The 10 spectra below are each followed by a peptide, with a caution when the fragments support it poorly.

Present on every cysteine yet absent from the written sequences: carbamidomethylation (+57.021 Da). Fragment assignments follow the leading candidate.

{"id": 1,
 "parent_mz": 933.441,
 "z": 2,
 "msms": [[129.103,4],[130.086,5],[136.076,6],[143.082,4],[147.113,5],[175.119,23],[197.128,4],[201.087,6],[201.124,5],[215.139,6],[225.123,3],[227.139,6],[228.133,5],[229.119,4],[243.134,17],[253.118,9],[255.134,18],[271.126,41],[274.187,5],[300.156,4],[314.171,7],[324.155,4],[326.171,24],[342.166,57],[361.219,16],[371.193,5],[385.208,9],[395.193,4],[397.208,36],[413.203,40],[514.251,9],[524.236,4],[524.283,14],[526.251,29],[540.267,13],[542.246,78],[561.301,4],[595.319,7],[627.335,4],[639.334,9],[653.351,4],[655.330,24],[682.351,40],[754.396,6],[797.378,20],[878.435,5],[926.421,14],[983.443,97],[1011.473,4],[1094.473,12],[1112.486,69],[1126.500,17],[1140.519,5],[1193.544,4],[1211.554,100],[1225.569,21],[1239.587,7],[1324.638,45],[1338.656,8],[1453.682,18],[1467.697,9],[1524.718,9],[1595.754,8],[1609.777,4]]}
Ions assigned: 136.076 Y immonium | 143.082 internal AA | 175.119 y(1)+ | 201.087 internal EA | 201.124 internal VE-CO | 229.119 internal VE | 243.134 a(2)+ | 253.118 b(2)-H2O+ | 271.126 b(2)+ | 274.187 y(2)+ | 314.171 a(3)+ | 324.155 b(3)-H2O+ | 342.166 b(3)+ | 361.219 y(3)+ | 385.208 a(4)+ | 395.193 b(4)-H2O+ | 413.203 b(4)+ | 514.251 a(5)+ | 524.236 b(5)-H2O+ | 524.283 y(4)+ | 542.246 b(5)+ | 595.319 y(5)+ | 627.335 a(6)+ | 655.330 b(6)+ | 682.351 y(6)+ | 754.396 b(7)+ | 797.378 y(7)+ | 926.421 y(8)+ | 983.443 y(9)+ | 1094.473 y(10)-H2O+ | 1112.486 y(10)+ | 1193.544 y(11)-H2O+ | 1211.554 y(11)+ | 1324.638 y(12)+ | 1453.682 y(13)+ | 1524.718 y(14)+ | 1595.754 y(15)+
Rank 1: (+42.01)-VEAAEIVEGEDSAYSVR 85%
Elemental formula: C79H124N20O32
Theoretical neutral mass: 1864.8691 Da
Taxon: Homo sapiens

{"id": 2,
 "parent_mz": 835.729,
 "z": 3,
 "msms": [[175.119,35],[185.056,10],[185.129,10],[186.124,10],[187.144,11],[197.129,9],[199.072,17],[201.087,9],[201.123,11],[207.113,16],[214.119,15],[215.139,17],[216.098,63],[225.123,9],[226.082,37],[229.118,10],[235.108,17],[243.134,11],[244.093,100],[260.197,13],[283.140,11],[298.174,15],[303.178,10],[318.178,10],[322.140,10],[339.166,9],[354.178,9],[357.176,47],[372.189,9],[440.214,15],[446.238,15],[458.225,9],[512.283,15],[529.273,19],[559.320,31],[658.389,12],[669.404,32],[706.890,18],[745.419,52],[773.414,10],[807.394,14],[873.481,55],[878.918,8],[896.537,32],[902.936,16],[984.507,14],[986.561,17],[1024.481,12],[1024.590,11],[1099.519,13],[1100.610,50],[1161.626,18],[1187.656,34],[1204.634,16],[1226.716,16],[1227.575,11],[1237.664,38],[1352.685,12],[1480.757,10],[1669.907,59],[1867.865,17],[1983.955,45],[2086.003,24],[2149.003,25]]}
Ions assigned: 175.119 y(1)+ | 187.144 internal LT-CO | 197.129 internal LT-H2O | 215.139 internal LT | 216.098 a(2)+ | 225.123 internal EL-H2O | 226.082 b(2)-H2O+ | 243.134 internal EL | 244.093 b(2)+ | 318.178 y(2)+ | 339.166 b(3)-H2O+ | 357.176 b(3)+ | 440.214 b(4)-H2O+ | 446.238 y(3)+ | 458.225 b(4)+ | 559.320 y(4)+ | 658.389 y(5)+ | 745.419 y(6)+ | 873.481 y(7)+ | 878.918 y(14)++ | 986.561 y(8)+ | 1024.481 y(16)++ | 1100.610 y(9)+ | 1237.664 y(10)+ | 1352.685 y(11)+ | 1480.757 y(12)+ | 1867.865 y(15)-NH3+ | 1983.955 y(16)-CH4SO+ | 2149.003 y(17)+
Rank 1: NELTYQM(+15.99)EQDHNLQSVLQE(+14.02)R 90%
Elemental formula: C104H165N31O39S
Theoretical neutral mass: 2504.1602 Da
Taxon: Mus musculus

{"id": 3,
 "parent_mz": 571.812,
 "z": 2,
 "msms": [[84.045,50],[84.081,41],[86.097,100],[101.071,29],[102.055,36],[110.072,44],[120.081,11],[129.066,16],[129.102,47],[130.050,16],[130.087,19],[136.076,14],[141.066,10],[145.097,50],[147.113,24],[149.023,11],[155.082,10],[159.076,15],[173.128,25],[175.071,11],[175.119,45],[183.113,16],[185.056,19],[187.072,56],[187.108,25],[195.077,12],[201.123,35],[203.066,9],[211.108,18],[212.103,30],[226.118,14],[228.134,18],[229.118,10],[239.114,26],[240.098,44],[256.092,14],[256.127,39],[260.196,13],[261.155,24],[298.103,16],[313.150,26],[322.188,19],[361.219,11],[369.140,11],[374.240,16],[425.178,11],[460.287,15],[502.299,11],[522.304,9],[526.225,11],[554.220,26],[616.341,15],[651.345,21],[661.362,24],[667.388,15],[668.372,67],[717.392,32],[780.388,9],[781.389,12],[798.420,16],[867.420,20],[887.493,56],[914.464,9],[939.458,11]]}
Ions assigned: 84.045 Q-NH3 immonium | 84.081 K-NH3 immonium | 86.097 L/I immonium | 101.071 Q immonium | 129.102 y(1)-H2O+ | 130.087 y(1)-NH3+ | 147.113 y(1)+ | 228.134 a(2)+ | 256.127 b(2)+ | 261.155 y(2)+ | 313.150 b(3)+ | 374.240 y(3)+ | 502.299 y(5)+ | 616.341 y(6)+ | 717.392 y(7)+ | 887.493 y(9)+
Rank 1: (+26.02)-TQGLTNGALNK 80%

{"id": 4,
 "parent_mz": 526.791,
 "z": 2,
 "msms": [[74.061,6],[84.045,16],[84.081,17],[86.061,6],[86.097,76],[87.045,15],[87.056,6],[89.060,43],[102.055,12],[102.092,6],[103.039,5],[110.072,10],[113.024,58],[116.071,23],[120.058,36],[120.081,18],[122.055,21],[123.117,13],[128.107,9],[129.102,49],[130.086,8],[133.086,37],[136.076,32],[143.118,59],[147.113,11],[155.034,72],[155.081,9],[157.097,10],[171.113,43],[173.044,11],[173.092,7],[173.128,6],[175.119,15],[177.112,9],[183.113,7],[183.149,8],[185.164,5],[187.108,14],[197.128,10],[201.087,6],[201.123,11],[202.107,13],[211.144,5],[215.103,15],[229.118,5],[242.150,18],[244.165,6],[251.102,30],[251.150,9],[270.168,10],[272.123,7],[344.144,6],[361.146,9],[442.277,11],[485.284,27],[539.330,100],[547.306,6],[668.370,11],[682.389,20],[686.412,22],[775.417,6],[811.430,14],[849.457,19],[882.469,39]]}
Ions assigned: 84.045 E-H2O immonium | 86.097 L/I immonium | 102.055 E immonium | 143.118 a(2)+ | 171.113 b(2)+ | 175.119 y(1)+ | 242.150 b(3)+ | 270.168 y(5)++ | 344.144 internal AEE(+14.02) | 442.277 y(4)+ | 539.330 y(5)+ | 682.389 y(6)+ | 811.430 y(7)+ | 882.469 y(8)+
Rank 1: AVAEE(+14.02)PPGLR 70% or AVAE(+14.02)EPPGLR 20%
Too few site-determining ions to place the modification firmly.
Taxon: Mus musculus

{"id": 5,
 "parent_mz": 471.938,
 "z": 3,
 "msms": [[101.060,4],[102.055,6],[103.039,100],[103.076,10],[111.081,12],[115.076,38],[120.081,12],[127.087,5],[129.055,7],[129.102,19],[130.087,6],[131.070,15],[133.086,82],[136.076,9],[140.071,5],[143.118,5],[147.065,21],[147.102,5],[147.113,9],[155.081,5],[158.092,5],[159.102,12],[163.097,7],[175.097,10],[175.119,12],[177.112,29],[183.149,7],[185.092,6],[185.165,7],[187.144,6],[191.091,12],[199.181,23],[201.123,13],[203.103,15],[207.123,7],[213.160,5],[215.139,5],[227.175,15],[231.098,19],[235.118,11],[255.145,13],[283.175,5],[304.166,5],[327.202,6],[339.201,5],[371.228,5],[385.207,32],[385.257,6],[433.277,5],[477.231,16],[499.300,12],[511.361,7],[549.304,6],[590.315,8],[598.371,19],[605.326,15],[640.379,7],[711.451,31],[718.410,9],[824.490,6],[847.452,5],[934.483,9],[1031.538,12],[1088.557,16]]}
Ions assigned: no assignments
Rank 1: unknown

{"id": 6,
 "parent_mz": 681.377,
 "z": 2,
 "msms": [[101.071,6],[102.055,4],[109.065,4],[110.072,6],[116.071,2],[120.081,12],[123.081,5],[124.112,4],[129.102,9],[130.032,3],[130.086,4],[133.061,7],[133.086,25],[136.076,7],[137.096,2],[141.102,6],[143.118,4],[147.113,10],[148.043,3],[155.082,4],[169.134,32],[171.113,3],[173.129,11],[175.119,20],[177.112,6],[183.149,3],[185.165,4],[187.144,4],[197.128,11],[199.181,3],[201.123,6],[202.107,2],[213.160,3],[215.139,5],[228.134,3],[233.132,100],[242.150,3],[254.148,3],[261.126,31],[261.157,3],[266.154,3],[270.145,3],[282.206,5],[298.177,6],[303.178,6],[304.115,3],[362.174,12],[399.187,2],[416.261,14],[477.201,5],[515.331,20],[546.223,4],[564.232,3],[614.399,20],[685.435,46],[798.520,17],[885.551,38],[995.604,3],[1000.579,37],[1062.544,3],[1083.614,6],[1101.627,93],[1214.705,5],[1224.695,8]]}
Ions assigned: 101.071 Q immonium | 143.118 internal AV-CO | 171.113 internal AV | 173.129 internal SL-CO | 175.119 y(1)+ | 185.165 internal VL-CO | 187.144 internal IT-CO | 197.128 b(2)-CH4SO+ | 201.123 internal SL | 213.160 internal VL | 215.139 internal IT | 233.132 a(2)+ | 242.150 internal LQ | 261.126 b(2)+ | 298.177 b(3)-CH4SO+ | 303.178 y(2)+ | 304.115 internal TDS | 362.174 b(3)+ | 416.261 y(3)+ | 477.201 b(4)+ | 515.331 y(4)+ | 546.223 b(5)-H2O+ | 564.232 b(5)+ | 614.399 y(5)+ | 685.435 y(6)+ | 798.520 y(7)+ | 885.551 y(8)+ | 1000.579 y(9)+ | 1083.614 y(10)-H2O+ | 1101.627 y(10)+ | 1214.705 y(11)+
Rank 1: M(+15.99)ITDSLAVVLQR 99%
Elemental formula: C58H104N16O19S
Theoretical neutral mass: 1360.7384 Da
Taxon: Escherichia coli

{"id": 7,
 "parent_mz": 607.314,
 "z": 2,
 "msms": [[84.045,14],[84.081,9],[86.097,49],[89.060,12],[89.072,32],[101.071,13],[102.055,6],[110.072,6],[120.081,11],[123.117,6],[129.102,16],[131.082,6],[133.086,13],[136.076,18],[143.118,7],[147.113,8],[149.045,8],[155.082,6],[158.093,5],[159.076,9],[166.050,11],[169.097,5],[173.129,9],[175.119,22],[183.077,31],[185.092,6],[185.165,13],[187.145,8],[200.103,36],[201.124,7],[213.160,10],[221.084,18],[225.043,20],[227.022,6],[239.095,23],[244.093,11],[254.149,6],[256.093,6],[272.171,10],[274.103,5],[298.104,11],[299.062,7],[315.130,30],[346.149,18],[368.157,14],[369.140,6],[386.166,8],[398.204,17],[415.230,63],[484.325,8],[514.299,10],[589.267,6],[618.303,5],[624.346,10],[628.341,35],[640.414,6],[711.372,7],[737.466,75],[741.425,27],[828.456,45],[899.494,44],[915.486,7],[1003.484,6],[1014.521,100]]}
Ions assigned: 84.045 Q-NH3 immonium | 86.097 L/I immonium | 101.071 Q immonium | 131.082 internal AS-CO | 158.093 y(1)-NH3+ | 159.076 internal AS | 173.129 internal SL-CO | 175.119 y(1)+ | 183.077 b(2)-NH3+ | 200.103 b(2)+ | 201.124 internal SL | 244.093 internal QD | 256.093 internal DAS-H2O | 274.103 internal DAS | 298.104 b(3)-NH3+ | 315.130 b(3)+ | 368.157 b(4)-H2O+ | 369.140 b(4)-NH3+ | 386.166 b(4)+ | 398.204 y(3)-NH3+ | 415.230 y(3)+ | 514.299 y(4)+ | 628.341 y(5)+ | 741.425 y(6)+ | 828.456 y(7)+ | 899.494 y(8)+ | 1014.521 y(9)+
Rank 1: AQDASLNVPE(+14.02)R 90%
Elemental formula: C50H84N16O19
Theoretical neutral mass: 1212.6099 Da
Taxon: Mus musculus

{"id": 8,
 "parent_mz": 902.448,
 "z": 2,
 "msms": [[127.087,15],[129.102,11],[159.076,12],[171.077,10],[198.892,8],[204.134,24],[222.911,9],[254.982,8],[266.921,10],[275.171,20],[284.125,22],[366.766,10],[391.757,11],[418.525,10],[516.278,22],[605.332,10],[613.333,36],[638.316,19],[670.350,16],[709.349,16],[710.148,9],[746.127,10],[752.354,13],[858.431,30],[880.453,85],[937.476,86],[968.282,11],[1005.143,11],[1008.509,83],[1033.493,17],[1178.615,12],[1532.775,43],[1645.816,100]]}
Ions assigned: 129.102 y(1)-H2O+ | 159.076 b(2)+ | 171.077 internal GP(+15.99) | 204.134 y(2)+ | 275.171 y(3)+ | 284.125 internal GP(+15.99)P(+15.99) | 516.278 y(6)+ | 613.333 y(7)+ | 670.350 y(8)+ | 880.453 y(10)+ | 937.476 y(11)+ | 1008.509 y(12)+ | 1178.615 y(14)+ | 1532.775 y(18)+ | 1645.816 y(19)+
Rank 1: TGP(+15.99)P(+15.99)GPSGIAGPP(+15.99)GPP(+15.99)GAAGK 55% or TGPP(+15.99)GP(+15.99)SGIAGPP(+15.99)GPP(+15.99)GAAGK 10%
Too few site-determining ions to place the modification firmly.

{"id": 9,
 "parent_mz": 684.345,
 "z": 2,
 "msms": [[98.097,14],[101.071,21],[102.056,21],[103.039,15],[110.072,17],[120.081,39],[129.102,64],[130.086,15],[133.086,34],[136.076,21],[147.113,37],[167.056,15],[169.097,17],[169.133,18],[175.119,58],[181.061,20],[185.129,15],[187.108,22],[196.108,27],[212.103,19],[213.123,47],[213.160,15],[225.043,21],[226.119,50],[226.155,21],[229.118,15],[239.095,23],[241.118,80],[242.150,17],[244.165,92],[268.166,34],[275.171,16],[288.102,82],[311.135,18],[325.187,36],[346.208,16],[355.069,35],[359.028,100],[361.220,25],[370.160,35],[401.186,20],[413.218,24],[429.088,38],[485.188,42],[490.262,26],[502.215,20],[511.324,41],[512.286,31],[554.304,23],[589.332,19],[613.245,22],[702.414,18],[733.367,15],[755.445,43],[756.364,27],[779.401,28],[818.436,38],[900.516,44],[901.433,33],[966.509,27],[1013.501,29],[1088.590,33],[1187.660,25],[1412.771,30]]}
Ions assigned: 98.097 a(1)+ | 101.071 Q immonium | 102.056 E immonium | 120.081 F immonium | 129.102 y(1)-H2O+ | 130.086 y(1)-NH3+ | 147.113 y(1)+ | 213.123 a(2)+ | 226.155 y(2)-H2O+ | 241.118 b(2)+ | 244.165 y(2)+ | 268.166 internal PAV | 370.160 b(3)+ | 413.218 internal PFPA | 485.188 b(4)+ | 511.324 y(5)+ | 512.286 internal PFPAV | 613.245 b(5)+ | 755.445 y(7)+
Rank 1: (+26.02)-VDEDQPFPAVPK 90%
Theoretical neutral mass: 1366.6769 Da
Taxon: Escherichia coli

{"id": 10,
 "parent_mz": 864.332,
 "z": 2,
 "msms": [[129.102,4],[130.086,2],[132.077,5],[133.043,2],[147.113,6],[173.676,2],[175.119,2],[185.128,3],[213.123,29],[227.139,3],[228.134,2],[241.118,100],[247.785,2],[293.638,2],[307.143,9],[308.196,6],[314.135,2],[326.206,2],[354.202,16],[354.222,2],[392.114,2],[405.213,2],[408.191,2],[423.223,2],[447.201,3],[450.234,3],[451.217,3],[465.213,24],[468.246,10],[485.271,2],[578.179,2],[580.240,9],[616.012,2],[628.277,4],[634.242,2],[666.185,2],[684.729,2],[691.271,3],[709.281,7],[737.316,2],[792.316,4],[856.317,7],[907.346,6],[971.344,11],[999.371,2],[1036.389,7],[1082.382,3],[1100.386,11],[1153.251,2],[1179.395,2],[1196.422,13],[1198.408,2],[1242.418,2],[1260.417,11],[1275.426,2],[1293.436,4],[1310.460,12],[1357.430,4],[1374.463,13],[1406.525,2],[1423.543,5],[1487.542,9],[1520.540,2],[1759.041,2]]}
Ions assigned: 129.102 y(1)-H2O+ | 130.086 y(1)-NH3+ | 133.043 C(cam) immonium | 147.113 y(1)+ | 213.123 a(2)+ | 228.134 internal IN | 241.118 b(2)+ | 307.143 y(2)+ | 326.206 a(3)+ | 354.202 b(3)+ | 392.114 internal EDM(+15.99) | 408.191 y(3)+ | 447.201 y(4)-H2O+ | 450.234 b(4)-H2O+ | 451.217 b(4)-NH3+ | 465.213 y(4)+ | 468.246 b(4)+ | 580.240 y(5)+ | 628.277 b(5)+ | 691.271 y(6)-H2O+ | 709.281 y(6)+ | 792.316 y(7)-CH4SO+ | 856.317 y(7)+ | 907.346 y(8)-CH4SO+ | 971.344 y(8)+ | 1036.389 y(9)-CH4SO+ | 1082.382 y(9)-H2O+ | 1100.386 y(9)+ | 1196.422 y(10)-CH4SO+ | 1260.417 y(10)+ | 1310.460 y(11)-CH4SO+ | 1357.430 y(11)-NH3+ | 1374.463 y(11)+ | 1423.543 y(12)-CH4SO+ | 1487.542 y(12)+
Rank 1: (+26.02)-VDINCEDM(+15.99)EDGTCK 80%

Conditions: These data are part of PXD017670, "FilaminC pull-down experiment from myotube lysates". Organisms in this study: Homo sapiens and Mus musculus. Pull-down study testing whether FILIP1 and other myotube proteins bind differently to two filamin C (FLNc) fragments. His-tagged FLNc domains 1-3 and domains 18-21 on Ni-NTA beads were used as bait in lysates of differentiated mouse C2 myotubes, with empty beads as control; one gel band per lane was analysed. Peptides were generated by digestion with trypsin. Mass spectrometer: Q Exactive. Peaks come from MaxQuant's processed lists, in which most multiply charged fragments are given as 1+.